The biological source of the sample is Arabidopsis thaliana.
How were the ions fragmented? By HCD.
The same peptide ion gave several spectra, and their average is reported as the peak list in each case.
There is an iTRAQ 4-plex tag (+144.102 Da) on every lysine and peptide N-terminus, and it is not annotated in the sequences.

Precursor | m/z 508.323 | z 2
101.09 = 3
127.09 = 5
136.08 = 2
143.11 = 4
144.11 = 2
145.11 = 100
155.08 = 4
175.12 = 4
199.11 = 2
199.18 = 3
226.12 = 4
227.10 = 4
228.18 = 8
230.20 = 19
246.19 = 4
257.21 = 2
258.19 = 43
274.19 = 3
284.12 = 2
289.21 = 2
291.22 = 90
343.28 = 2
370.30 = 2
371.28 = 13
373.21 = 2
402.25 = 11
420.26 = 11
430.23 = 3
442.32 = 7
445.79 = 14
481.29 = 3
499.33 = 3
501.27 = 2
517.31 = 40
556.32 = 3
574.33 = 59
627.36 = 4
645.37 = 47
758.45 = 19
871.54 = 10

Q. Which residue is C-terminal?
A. Lysine, written K.

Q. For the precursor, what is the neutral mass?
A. (m/z − 1.00728) × 2 = 1014.631 Da.

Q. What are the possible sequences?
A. IIAGPEK (0.99)

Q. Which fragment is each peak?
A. 291.22 [y1], 420.26 [y2], 517.31 [y3], 574.33 [y4], 645.37 [y5], 758.45 [y6], 258.19 [b1], 371.28 [b2], 442.32 [b3], 499.33 [b4], 274.19 [y1-NH3], 402.25 [y2-H2O], 556.32 [y4-H2O], 627.36 [y5-H2O], 230.20 [a1], 343.28 [a2], 127.09 [int(GP-CO)], 155.08 [int(GP)], 199.11 [int(PE-CO)], 226.12 [int(AGP)], 227.10 [int(PE)], 284.12 [int(GPE)], 145.11 [intact tag]

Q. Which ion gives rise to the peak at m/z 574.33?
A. m/z 574.33 = y4; the last 4 residues (GPEK), charge 1+.

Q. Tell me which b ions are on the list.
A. b1, b2, b3 and b4.

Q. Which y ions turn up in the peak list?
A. y1, y2, y3, y4, y5 and y6.

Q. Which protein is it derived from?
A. ATP-dependent zinc metalloprotease FTSH 5, chloroplastic (FTSH5, Q9FH02), residues 490 to 496 (other genes whose proteins hold it: 1).